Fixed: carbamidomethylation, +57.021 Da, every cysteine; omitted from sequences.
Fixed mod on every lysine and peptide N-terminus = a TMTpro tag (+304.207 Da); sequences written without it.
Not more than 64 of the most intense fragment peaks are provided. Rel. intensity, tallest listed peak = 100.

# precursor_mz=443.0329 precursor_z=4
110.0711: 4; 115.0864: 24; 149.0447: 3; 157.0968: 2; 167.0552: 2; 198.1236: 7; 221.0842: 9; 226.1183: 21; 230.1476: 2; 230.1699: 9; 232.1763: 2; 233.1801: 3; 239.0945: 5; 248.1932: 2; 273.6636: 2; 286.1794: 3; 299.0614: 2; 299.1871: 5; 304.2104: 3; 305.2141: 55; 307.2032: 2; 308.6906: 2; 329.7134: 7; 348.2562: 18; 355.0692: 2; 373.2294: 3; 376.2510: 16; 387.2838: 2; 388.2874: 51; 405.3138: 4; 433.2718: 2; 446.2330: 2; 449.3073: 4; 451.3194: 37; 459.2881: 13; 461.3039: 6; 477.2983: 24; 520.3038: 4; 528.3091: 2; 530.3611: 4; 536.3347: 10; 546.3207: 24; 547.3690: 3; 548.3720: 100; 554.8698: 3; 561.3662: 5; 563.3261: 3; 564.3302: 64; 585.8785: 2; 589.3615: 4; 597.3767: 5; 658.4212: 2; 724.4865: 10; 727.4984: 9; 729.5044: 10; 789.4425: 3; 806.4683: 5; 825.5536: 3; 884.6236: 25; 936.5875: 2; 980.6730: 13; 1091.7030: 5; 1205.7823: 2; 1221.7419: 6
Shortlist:
1) ATSPQKPK	high, 99%
PTMs: only the fixed ones
Calculated monoisotopic mass: 1768.1029 Da
Matched intensity: 63%
Order not fixed by the main ion series: none
Annotated peaks:
y2	548.37
b3	564.33
tag ion	305.21
y1	451.32
b2	477.30
b3-H2O	546.32
internal PQ	226.12
a1	348.26
b1	376.25
y3	980.67
b2-H2O	459.29
a3	536.33
internal PQ-CO	198.12
b6	1221.74
internal QK	561.37
y4-NH3	1091.70
y2-H2O	530.36
a2	449.31
b5	789.44
y4²⁺	554.87
y5	1205.78
internal PQK	658.42

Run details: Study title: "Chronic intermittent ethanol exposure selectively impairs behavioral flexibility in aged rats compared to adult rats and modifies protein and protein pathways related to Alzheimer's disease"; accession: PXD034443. The sample originates from Rattus norvegicus. Recorded for this sample: material: hippocampus; time: aged (70 weeks old at start); extract: phosphopeptide enrichment; tmt mix: ethanol gavage and water gavage rats; fraction: 11. Digested with trypsin. Spectrometer: Q Exactive HF.